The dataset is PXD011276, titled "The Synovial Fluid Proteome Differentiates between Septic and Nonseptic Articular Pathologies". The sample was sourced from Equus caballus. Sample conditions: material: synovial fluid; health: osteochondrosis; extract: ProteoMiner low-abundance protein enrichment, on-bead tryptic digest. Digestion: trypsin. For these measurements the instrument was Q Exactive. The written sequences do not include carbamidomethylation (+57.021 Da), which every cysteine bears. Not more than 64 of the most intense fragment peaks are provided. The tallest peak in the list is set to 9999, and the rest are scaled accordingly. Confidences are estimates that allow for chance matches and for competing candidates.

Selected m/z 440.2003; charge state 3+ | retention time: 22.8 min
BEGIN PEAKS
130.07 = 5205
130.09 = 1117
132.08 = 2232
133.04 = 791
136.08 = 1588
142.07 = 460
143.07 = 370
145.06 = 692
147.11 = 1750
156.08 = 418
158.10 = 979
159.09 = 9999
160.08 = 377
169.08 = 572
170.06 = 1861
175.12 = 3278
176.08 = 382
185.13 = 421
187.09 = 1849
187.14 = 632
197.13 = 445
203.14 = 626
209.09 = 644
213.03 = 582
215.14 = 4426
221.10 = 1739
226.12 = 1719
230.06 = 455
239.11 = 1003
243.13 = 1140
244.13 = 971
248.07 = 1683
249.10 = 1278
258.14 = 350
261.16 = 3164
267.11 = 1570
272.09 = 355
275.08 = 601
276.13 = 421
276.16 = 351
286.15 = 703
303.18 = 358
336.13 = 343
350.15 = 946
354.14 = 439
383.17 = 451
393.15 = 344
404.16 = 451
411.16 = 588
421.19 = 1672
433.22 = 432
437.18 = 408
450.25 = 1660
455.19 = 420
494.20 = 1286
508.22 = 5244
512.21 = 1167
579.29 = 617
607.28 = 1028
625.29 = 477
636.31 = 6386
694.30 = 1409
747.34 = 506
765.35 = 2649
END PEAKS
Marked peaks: y1-17 at 130.09, imm. C(cam) at 133.04, b2 at 145.06, y1 at 147.11, imm. W at 159.09, y2-17 at 244.13, y2 at 261.16, internal-SEH-18 at 336.13, internal-SEH at 354.14, a4 at 383.17, b4-18 at 393.15, y3-17 at 404.16, b4 at 411.16, y3 at 421.19, internal-SEHT at 455.19, b5-18 at 494.20, y4 at 508.22, b5 at 512.21, b6-18 at 607.28, b6 at 625.29, y5 at 694.30
Match: GSEHTLWSCNK
Posterior probability: 99%
Modified residues: only the fixed ones
Calculated mass: 1317.5772 Da
Precursor error: +1.4 ppm
Intensity explained: 38%
Bonds covered: 8 of 10
Protein match: Macrophage receptor with collagenous structure (MARCO, A0A3Q2I6Q7)
Residues: 427-437
Observed mass: 1317.579 Da
Residues whose order the peaks leave open: G1-S2, E3-H4
Further peaks fit a co-eluting peptide: LEGEFQR (2+), giving y1 at 175.12, b2 at 243.13, y2 at 303.18, y3 at 450.25, y4 at 579.29, y5 at 636.31, y6 at 765.35